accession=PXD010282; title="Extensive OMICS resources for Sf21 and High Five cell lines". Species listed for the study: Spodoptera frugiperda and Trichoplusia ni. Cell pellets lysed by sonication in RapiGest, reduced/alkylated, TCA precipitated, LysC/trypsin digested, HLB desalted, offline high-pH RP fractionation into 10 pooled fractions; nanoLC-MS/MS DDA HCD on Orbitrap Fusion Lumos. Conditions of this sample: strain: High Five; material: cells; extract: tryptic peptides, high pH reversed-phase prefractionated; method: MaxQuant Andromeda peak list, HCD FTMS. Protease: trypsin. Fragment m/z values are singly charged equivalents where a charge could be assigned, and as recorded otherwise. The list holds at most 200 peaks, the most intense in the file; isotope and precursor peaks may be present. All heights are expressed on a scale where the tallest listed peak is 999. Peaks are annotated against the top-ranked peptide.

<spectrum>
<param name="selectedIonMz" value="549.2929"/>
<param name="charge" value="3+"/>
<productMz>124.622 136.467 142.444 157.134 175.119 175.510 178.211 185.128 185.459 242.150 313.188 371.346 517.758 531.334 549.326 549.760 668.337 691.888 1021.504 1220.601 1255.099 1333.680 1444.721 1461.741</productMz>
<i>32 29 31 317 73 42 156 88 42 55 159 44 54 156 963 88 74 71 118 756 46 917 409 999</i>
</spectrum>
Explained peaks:
175.119  y1 +R
531.334  y4 +SLR
1021.504  y9
1220.601  y11 +AQ
1333.680  y12 +L
1461.741  y13 +Q
185.128  b2 +AL
313.188  b3 +Q
1444.721  y13-NH3
157.134  a2
242.150  internal LQ
Assignment: ALQLAQSNSSDSLRR, fairly high, 90%
Modified residues: none
Molecular formula: C66H116N24O25
Calculated monoisotopic mass: 1644.8543 Da
Explained intensity: 71%
Bond coverage: 6 of 14
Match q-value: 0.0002
Protein match: SOSS complex subunit A homolog (LOC113503354, A0A7E5WK13)
Organism: Trichoplusia ni
Order not fixed by the main ion series: A1-L2, A5-Q6, S7-D11, S12-R14